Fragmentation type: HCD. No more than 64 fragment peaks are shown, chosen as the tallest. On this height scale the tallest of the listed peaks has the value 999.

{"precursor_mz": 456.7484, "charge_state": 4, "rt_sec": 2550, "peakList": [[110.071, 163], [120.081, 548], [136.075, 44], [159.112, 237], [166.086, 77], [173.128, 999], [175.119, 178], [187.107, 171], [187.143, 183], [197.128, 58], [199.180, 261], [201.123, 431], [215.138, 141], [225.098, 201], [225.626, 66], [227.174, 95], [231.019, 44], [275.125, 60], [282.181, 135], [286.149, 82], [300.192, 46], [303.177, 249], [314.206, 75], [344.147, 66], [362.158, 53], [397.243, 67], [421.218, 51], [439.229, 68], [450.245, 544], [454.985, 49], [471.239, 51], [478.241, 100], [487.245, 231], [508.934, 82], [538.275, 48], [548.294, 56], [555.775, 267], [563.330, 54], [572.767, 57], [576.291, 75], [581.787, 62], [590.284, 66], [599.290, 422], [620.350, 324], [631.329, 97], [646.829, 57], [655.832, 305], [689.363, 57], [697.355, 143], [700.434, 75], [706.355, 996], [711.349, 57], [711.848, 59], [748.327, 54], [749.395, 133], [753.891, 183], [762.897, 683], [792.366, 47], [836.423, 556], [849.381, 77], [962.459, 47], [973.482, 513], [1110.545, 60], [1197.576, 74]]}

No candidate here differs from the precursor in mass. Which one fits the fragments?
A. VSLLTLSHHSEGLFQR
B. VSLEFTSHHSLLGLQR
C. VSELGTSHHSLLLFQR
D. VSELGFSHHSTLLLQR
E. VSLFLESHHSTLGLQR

Choice A (VSLLTLSHHSEGLFQR). Matching the b and y ions to the spectrum gives 23 for A, 6 for B, 8 for C, 3 for D and 7 for E.

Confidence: 0.99
Peak labels: {"175.119": "y1+ +R", "303.177": "y2+ +Q", "450.245": "y3+ +F", "225.626": "y3++", "563.330": "y4+ +L", "620.350": "y5+ +G", "749.395": "y6+ +E", "836.423": "y7+ +S", "973.482": "y8+ +H", "487.245": "y8++", "1110.545": "y9+ +H", "555.775": "y9++", "1197.576": "y10+ +S", "599.290": "y10++", "655.832": "y11++ +L", "706.355": "y12++ +T", "471.239": "y12+++", "762.897": "y13++ +L", "508.934": "y13+++", "187.107": "b2+ +VS", "300.192": "b3+ +L", "631.329": "b12++", "421.218": "b12+++", "286.149": "y2-NH3+", "478.241": "y8-H2O++", "590.284": "y10-H2O++", "646.829": "y11-H2O++", "697.355": "y12-H2O++", "753.891": "y13-H2O++", "282.181": "b3-H2O+", "159.112": "a2+", "173.128": "int(SL-CO)", "187.143": "int(LT-CO)", "197.128": "int(LT-H2O)", "199.180": "int(LL-CO)", "201.123": "int(SL)", "215.138": "int(LT)", "225.098": "int(SH)", "227.174": "int(LL)", "275.125": "int(HH)", "314.206": "int(SLL)", "344.147": "int(SHH-H2O)", "362.158": "int(SHH)", "439.229": "int(TLSH)", "110.071": "Imm-H", "120.081": "Imm-F"}